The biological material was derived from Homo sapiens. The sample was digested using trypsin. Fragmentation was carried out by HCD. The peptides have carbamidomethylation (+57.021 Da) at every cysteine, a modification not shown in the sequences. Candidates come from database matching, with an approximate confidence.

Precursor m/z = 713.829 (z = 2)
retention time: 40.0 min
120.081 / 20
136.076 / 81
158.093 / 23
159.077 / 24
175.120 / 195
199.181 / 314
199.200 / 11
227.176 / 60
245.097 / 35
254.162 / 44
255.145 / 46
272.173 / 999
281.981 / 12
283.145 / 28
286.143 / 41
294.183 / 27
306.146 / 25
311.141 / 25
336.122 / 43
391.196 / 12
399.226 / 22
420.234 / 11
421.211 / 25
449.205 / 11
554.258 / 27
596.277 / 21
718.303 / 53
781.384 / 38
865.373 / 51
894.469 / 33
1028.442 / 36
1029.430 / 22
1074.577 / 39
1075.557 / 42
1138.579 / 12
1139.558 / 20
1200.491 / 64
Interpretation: IIGDYFSDQ(deam)DPR
Match probability: 99%
Modifications: deamidation on Q9 | Share of listed intensity explained: 83% | Bonds covered: 6 of 11 | Protein match: Integrator complex subunit 4 (INTS4, Q96HW7)
Fragment matches:
- y1, 175.120
- y2, 272.173
- y6, 718.303
- y7, 865.373
- y8, 1028.442
- y10, 1200.491
- b2, 227.176
- b4, 399.226
- y1-NH3, 158.093
- y2-H2O, 254.162
- y2-NH3, 255.145
- a2, 199.181
- int. YF-CO, 283.145
- int. IGD, 286.143
- int. YF, 311.141
- int. GDY, 336.122
- int. IGDY, 449.205
- immonium F, 120.081
- immonium Y, 136.076